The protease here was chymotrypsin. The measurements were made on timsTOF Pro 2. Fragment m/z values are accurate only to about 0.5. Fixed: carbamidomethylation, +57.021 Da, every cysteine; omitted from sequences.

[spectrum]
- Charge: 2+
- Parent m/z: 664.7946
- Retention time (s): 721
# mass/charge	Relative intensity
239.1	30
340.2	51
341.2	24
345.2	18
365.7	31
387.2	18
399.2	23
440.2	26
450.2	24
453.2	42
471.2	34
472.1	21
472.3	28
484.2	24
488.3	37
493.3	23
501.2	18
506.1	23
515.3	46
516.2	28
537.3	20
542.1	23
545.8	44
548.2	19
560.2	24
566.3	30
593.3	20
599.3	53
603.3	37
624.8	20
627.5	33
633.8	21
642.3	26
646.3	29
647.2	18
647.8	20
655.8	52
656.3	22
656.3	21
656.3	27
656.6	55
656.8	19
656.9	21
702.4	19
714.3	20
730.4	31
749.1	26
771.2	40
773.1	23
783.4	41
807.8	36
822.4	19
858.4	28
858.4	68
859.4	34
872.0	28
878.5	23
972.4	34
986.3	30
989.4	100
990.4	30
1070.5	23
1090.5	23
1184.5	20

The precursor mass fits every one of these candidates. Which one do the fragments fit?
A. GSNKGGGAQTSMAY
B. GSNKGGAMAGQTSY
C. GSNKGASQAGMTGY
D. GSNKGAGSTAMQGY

Select C (GSNKGASQAGMTGY). The number of matched b and y ions is 7 for A, 4 for B, 14 for C and 7 for D.

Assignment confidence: near certain, 99%
Matched peaks:
- y(2), 239.1
- y(3), 340.2
- b(8) 2+, 365.7
- b(4), 387.2
- y(4)-H2O, 453.2
- y(4), 471.2
- b(6), 515.3
- b(12) 2+, 545.8
- y(6), 599.3
- prec-H2O 2+, 655.8
- a(8), 702.4
- b(8), 730.4
- b(9)-H2O, 783.4
- b(10), 858.4
- b(10) 13C, 859.4
- b(11)-NH3, 972.4
- b(11), 989.4
- b(11) 13C, 990.4
- y(11), 1070.5
- b(12), 1090.5
- y(12), 1184.5